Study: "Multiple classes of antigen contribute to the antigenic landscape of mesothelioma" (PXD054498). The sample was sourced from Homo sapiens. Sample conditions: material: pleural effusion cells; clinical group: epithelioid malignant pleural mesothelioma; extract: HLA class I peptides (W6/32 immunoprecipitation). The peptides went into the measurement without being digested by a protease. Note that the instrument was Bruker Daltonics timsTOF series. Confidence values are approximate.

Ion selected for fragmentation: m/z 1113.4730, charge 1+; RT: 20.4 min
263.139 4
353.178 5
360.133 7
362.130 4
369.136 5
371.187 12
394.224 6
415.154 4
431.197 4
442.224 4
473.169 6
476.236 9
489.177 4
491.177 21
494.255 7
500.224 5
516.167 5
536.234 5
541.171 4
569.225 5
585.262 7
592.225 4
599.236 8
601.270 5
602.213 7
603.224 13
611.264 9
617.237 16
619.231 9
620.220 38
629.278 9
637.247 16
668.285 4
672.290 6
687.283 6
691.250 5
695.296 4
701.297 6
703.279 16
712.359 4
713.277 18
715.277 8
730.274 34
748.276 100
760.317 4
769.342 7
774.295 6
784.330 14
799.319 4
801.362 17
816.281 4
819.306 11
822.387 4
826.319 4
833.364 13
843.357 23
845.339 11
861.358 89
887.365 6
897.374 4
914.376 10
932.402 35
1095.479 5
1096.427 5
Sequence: MTEEEQIAY
Est. probability: 99%
Modified residues: none; Molecular formula: C47H72N10O19S; Calculated mass: 1112.4696 Da; Explained intensity: 57%; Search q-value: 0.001; Species: Homo sapiens; Observed mass: 1112.466 Da; Residues the ladder does not order: M1-E3
Annotated peaks: 353.178 internal EQI-H2O, 360.133 internal TEE, 362.130 b3, 371.187 internal EQI, 442.224 internal EQIA, 473.169 b4-H2O, 489.177 internal TEEE, 491.177 b4, 494.255 y4, 500.224 internal EEQI, 592.225 a5, 602.213 b5-H2O, 620.220 b5, 730.274 b6-H2O, 748.276 b6, 833.364 a7, 843.357 b7-H2O, 861.358 b7, 914.376 b8-H2O, 932.402 b8, 1096.427 parent-NH3